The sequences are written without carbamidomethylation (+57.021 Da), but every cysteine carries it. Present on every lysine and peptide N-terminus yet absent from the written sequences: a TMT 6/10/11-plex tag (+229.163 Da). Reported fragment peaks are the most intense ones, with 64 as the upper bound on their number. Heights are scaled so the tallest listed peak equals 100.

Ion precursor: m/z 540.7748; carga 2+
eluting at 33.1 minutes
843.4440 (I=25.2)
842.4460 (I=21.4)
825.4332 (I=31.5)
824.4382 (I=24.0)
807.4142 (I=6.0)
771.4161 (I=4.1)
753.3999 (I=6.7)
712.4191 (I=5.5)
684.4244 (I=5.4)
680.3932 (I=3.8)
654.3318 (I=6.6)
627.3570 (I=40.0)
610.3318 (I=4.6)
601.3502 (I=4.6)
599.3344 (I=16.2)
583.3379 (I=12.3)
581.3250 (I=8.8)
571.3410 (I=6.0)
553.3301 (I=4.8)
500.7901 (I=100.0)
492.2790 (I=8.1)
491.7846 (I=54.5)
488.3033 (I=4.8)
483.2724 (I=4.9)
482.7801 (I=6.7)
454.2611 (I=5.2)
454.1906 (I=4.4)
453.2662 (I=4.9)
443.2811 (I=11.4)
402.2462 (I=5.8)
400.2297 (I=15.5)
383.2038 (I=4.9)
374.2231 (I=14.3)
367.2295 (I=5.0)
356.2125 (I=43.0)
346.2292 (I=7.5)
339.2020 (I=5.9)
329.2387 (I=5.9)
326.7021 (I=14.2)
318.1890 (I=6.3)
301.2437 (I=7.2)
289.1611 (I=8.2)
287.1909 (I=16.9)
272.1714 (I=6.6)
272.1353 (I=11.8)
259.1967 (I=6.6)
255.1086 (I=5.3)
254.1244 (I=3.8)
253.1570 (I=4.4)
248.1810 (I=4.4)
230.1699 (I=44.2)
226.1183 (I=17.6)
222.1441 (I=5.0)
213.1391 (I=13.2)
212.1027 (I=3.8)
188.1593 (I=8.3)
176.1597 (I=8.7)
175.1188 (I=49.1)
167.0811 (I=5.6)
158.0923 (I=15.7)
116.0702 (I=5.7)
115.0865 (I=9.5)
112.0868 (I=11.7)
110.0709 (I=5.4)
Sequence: GS(+79.97)PQINR (99%)
Mods: phosphorylation on S2
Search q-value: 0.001
Species: Homo sapiens
Measured neutral mass: 1079.535 Da
Residues the ladder does not order: P3-Q4
Fragment assignments: {"y1": 175.1188, "y2": 289.1611, "y3": 402.2462, "y5": 627.3570, "b1": 287.1909, "b2": 454.1906, "y1-NH3": 158.0923, "y2-NH3": 272.1353, "y5-NH3": 610.3318, "b2-H3PO4": 356.2125, "b3-H3PO4": 453.2662, "b4-H3PO4": 581.3250, "a1": 259.1967, "precursor-H3PO4++": 491.7846, "int(PQI)": 339.2020, "imm. R-NH3": 112.0868, "tag ion": 230.1699}

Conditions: The biological material was derived from Homo sapiens. Sample conditions: material: biliary tract cancer cells; strain: KKU-100; time: 30 min; extract: Fe(III)-IMAC phosphopeptide enrichment. The proteins underwent trypsin digestion. These spectra were measured on Q Exactive.